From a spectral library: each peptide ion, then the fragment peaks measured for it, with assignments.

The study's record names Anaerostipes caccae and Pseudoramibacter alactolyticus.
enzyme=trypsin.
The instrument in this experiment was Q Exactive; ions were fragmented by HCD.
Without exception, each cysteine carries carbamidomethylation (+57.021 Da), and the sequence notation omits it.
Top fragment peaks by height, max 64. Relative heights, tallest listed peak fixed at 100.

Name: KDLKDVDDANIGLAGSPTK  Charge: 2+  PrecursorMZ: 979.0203
#1 m/z 140.332: 15
#2 m/z 253.714: 17
#3 m/z 260.056: 19
#4 m/z 345.212: 100 = y_3
#5 m/z 357.210: 26 = b_3
#6 m/z 432.248: 24 = y_4
#7 m/z 485.310: 67 = b_4
#8 m/z 489.268: 38 = y_5
#9 m/z 560.306: 55 = y_6
#10 m/z 600.333: 29 = b_5
#11 m/z 699.402: 34 = b_6
#12 m/z 730.411: 60 = y_8
#13 m/z 813.714: 32
#14 m/z 814.428: 53 = b_7
#15 m/z 857.466: 30 = y_17 2+
#16 m/z 914.965: 42 = y_18 2+
#17 m/z 969.371: 26
#18 m/z 970.010: 39 = prec-H2O 2+
#19 m/z 970.516: 74 = prec-NH3 2+
#20 m/z 1028.563: 53 = y_11
#21 m/z 1143.596: 33 = y_12
#22 m/z 1258.645: 84 = y_13
#23 m/z 1259.619: 28
#24 m/z 1357.687: 67 = y_14
#25 m/z 1472.717: 95 = y_15
#26 m/z 1612.814: 54 = b_16
Match probability: 0.99

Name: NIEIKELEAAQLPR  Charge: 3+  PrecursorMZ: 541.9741
#1 m/z 120.081: 20
#2 m/z 129.103: 62
#3 m/z 130.086: 9
#4 m/z 136.076: 17
#5 m/z 141.102: 9
#6 m/z 147.112: 15
#7 m/z 155.118: 14
#8 m/z 175.119: 16 = y_1
#9 m/z 183.113: 19
#10 m/z 183.149: 8
#11 m/z 197.129: 12
#12 m/z 199.108: 16
#13 m/z 199.180: 10
#14 m/z 200.140: 100 = a_2
#15 m/z 201.123: 9
#16 m/z 215.140: 19 = internal IE-CO
#17 m/z 218.149: 8
#18 m/z 227.102: 19
#19 m/z 228.135: 19 = b_2
#20 m/z 239.175: 6
#21 m/z 243.133: 8 = internal IE
#22 m/z 255.146: 10 = y_2-NH3
#23 m/z 272.172: 29 = y_2
#24 m/z 357.177: 8 = b_3
#25 m/z 374.170: 8
#26 m/z 381.214: 7
#27 m/z 385.257: 25 = y_3
#28 m/z 476.259: 8 = b_8-H2O 2+
#29 m/z 482.261: 26
#30 m/z 484.758: 32
#31 m/z 485.260: 73
#32 m/z 495.304: 7 = y_4-H2O
#33 m/z 496.292: 8 = y_4-NH3
#34 m/z 500.271: 11 = internal EIKE
#35 m/z 504.260: 8
#36 m/z 513.315: 41 = y_4
#37 m/z 577.832: 27 = y_10 2+
#38 m/z 584.352: 44 = y_5
#39 m/z 595.348: 10
#40 m/z 617.339: 9
#41 m/z 623.339: 7
#42 m/z 634.378: 7 = y_11 2+
#43 m/z 655.390: 51 = y_6
#44 m/z 689.887: 18 = y_12-H2O 2+
#45 m/z 690.376: 16 = y_12-NH3 2+
#46 m/z 691.353: 11
#47 m/z 694.383: 6
#48 m/z 698.894: 9 = y_12 2+
#49 m/z 699.404: 10
#50 m/z 742.411: 29
#51 m/z 760.432: 7
#52 m/z 784.432: 37 = y_7
#53 m/z 851.582: 8
#54 m/z 854.458: 13
#55 m/z 855.449: 7
#56 m/z 856.437: 6
#57 m/z 871.449: 16
#58 m/z 872.467: 22
#59 m/z 897.517: 39 = y_8
#60 m/z 968.515: 15
#61 m/z 969.509: 32
#62 m/z 970.529: 9
#63 m/z 1026.555: 41 = y_9
#64 m/z 1154.658: 8 = y_10
Match probability: 0.99

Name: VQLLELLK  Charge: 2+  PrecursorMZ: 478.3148
#1 m/z 70.066: 19
#2 m/z 72.081: 100 = imm V
#3 m/z 75.337: 4
#4 m/z 76.040: 6
#5 m/z 84.045: 5 = imm E-H2O
#6 m/z 84.081: 14 = imm K-NH3
#7 m/z 86.097: 56 = imm L/I
#8 m/z 88.040: 7
#9 m/z 95.086: 6
#10 m/z 97.065: 15
#11 m/z 98.072: 4
#12 m/z 99.044: 6
#13 m/z 101.060: 4
#14 m/z 111.080: 9
#15 m/z 113.060: 9
#16 m/z 115.075: 8
#17 m/z 117.103: 21
#18 m/z 120.081: 11
#19 m/z 123.080: 14
#20 m/z 129.102: 11 = y_1-H2O
#21 m/z 130.087: 5 = y_1-NH3
#22 m/z 136.075: 6
#23 m/z 141.090: 6
#24 m/z 147.113: 10 = y_1
#25 m/z 153.091: 5
#26 m/z 157.886: 4
#27 m/z 169.086: 10
#28 m/z 182.845: 4
#29 m/z 211.108: 9 = b_2-NH3
#30 m/z 227.175: 6 = internal LL
#31 m/z 228.135: 17 = b_2
#32 m/z 243.134: 8 = internal LE
#33 m/z 255.441: 5
#34 m/z 260.197: 8 = y_2
#35 m/z 356.216: 19 = internal LLE
#36 m/z 359.027: 5
#37 m/z 373.283: 9 = y_3
#38 m/z 419.776: 6 = y_7-H2O 2+
#39 m/z 469.297: 10
#40 m/z 502.321: 12 = y_4
#41 m/z 526.452: 5
#42 m/z 606.526: 5
#43 m/z 615.405: 9 = y_5
#44 m/z 728.490: 32 = y_6
#45 m/z 737.544: 6
#46 m/z 774.405: 6
#47 m/z 839.522: 9 = y_7-NH3
#48 m/z 856.542: 6 = y_7
Match probability: 0.99